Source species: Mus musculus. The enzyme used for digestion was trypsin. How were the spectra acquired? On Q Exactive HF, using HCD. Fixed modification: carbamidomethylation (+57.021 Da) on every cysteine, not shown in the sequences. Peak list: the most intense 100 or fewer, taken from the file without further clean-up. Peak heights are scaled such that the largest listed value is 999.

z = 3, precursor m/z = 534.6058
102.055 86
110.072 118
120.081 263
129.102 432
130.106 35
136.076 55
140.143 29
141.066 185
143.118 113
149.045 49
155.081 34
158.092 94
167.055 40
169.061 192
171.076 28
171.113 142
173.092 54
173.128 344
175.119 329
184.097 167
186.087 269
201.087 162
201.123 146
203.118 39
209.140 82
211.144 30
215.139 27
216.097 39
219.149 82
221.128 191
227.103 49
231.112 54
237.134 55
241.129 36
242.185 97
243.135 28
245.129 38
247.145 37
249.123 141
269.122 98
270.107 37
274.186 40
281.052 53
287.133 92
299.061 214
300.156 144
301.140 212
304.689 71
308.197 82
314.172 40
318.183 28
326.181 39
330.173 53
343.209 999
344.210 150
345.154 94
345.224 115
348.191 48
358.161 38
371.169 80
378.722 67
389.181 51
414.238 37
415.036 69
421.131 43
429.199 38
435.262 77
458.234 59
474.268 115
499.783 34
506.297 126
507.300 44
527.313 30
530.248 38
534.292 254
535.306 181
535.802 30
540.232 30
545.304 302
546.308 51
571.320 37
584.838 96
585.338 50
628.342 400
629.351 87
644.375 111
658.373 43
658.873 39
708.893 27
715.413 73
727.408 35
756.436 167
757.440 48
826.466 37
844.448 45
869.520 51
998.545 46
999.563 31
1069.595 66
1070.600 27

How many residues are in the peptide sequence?
It has 14 residues.

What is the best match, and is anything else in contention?
- SLEAEK(succ)EAVAEAVR | very high, 99%

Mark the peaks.
ion	m/z
y_1	175.119
y_2	274.186
y_3	345.224
y_4	474.268
y_5	545.304
y_6	644.375
y_7	715.413
y_8	844.448
b_2	201.123
b_5	530.248
y_1-NH3	158.092
y_6-NH3(2+)	314.172
b_6-NH3(2+)	371.169
a_2	173.128
imm E	102.055
y_5 13C	546.308
Apparently also in the isolation window: ANTFVAELKGLDPAR/3 at m/z 534.63, with b_2 186.087, b_3 287.133, y_3 343.209, y_4 458.234, y_5 571.320, y_6 628.342, y_7 756.436, y_8 869.520, y_10 1069.595